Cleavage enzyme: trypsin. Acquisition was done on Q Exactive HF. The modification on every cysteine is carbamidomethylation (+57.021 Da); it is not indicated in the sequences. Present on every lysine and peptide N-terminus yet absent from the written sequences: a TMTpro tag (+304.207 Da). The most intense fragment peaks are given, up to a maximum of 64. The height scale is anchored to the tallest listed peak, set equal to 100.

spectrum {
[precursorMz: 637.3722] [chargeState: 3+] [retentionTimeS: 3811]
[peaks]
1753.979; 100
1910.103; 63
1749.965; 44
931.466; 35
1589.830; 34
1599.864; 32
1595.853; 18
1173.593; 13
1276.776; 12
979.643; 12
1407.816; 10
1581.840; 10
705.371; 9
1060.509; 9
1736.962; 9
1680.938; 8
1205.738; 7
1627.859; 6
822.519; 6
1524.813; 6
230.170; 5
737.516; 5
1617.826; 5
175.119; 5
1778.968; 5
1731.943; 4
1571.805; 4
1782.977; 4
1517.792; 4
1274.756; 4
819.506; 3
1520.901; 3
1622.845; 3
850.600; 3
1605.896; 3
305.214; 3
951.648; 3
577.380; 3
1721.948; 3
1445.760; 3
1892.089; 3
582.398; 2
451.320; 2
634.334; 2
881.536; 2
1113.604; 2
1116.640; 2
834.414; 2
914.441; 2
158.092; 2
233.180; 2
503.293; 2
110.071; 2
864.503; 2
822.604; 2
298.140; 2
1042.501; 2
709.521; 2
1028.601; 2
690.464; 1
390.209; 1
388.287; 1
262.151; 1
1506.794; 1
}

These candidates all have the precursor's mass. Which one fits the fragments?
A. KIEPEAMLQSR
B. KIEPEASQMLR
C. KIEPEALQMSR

Answer: A

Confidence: secure, 99%
Ion assignments:
y1-NH3: 158.092
y1: 175.119
y2: 262.151
internal-PEA: 298.140
cleaved tag: 305.214
y3: 390.209
y4: 503.293
y5: 634.334
y6: 705.371
a1: 709.521
b1: 737.516
a2: 822.604
y7: 834.414
b2: 850.600
y8-NH3: 914.441
y8: 931.466
a3: 951.648
b3: 979.643
y9-H2O: 1042.501
y9: 1060.509
y10: 1173.593
b5: 1205.738
b6: 1276.776
b7: 1407.816
b8: 1520.901
p: 1910.103